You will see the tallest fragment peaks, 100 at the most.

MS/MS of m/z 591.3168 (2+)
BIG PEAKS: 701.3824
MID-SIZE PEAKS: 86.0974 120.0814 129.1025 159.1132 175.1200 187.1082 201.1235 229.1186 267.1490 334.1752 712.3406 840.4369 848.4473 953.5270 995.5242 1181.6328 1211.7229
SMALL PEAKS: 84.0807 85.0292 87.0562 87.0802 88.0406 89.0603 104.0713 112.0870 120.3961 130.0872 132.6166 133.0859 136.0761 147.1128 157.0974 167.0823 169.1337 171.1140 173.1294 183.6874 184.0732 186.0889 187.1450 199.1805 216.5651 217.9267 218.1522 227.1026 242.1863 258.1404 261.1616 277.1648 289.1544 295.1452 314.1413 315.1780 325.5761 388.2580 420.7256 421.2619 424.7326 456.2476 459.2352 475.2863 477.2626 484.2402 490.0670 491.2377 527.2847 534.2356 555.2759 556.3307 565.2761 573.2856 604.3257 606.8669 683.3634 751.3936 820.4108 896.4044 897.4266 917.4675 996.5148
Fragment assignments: 147.1128 y1 | 218.1522 y2 | 388.2580 y4 | 475.2863 y5 | 604.3257 y6 | 701.3824 y7 | 848.4473 y8 | 424.7326 y8 2+ | 995.5242 y9 | 187.1082 b2 | 334.1752 b3 | 129.1025 y1-H2O | 130.0872 y1-NH3 | 201.1235 y2-NH3 | 683.3634 y7-H2O | 159.1132 a2 | 171.1140 internal-GL | 227.1026 internal-PE | 267.1490 internal-FF-CO | 295.1452 internal-FF | 484.2402 internal-PESGL | 555.2759 internal-PESGLA | 84.0807 immonium K-NH3 | 86.0974 immonium L/I | 120.0814 immonium F
Match: SVFFPESGLAK (confidence 99%)
Modifications: none
Backbone bonds with an ion: 8 of 10
Protein: Centriole and centriolar satellite protein OFD1 (OFD1, O75665)
Location: 92-102
Neutral mass: 1180.619 Da

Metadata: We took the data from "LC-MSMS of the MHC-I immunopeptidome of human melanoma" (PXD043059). The sample was sourced from Homo sapiens. Sample conditions: extract: MHC class I immunoprecipitated peptides. Protease digestion: not performed. Measured on orbitrap.